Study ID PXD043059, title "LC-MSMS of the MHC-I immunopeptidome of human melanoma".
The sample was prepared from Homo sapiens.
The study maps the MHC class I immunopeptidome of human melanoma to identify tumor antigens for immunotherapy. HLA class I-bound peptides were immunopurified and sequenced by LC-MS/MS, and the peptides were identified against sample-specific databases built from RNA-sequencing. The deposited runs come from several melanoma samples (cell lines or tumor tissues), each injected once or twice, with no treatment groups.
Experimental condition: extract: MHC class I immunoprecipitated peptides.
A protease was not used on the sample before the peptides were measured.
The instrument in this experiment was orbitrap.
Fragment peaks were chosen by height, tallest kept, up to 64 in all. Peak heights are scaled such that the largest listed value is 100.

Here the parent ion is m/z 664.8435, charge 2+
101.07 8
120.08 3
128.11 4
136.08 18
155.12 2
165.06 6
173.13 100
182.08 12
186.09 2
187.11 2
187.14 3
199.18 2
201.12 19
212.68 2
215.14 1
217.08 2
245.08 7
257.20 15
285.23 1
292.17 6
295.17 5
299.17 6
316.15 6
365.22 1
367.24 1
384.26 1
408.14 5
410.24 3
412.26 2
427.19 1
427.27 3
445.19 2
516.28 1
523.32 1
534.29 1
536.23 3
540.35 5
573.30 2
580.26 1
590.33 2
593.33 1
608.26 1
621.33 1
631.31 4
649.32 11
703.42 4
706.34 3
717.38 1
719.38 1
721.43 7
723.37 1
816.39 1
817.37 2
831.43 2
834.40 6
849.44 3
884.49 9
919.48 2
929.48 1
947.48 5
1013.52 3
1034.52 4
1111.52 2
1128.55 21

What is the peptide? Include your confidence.
TVDEYKIGQLY
Certainty: almost certain, 99%

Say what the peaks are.
182.08  y1 +Y
295.17  y2 +L
593.33  y5 +IGQ
721.43  y6 +K
884.49  y7 +Y
1128.55  y9 +DE
201.12  b2 +TV
316.15  b3 +D
445.19  b4 +E
608.26  b5 +Y
849.44  b7 +KI
1034.52  b9 +GQ
427.19  b4-H2O
831.43  b7-H2O
173.13  a2
186.09  internal GQ
217.08  internal DE-CO
245.08  internal DE
292.17  internal YK
299.17  internal IGQ
408.14  internal DEY
412.26  internal IGQL
427.27  internal KIGQ
534.29  internal EYKI
536.23  internal DEYK
101.07  Imm-Q
136.08  Imm-Y

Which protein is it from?
Cytoplasmic phosphatidylinositol transfer protein 1 (PITPNC1, Q9UKF7), residues 13 to 23.

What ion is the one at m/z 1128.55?
Ion y9 is the peak at m/z 1128.55: the last 9 residues (DEYKIGQLY), charge 1+.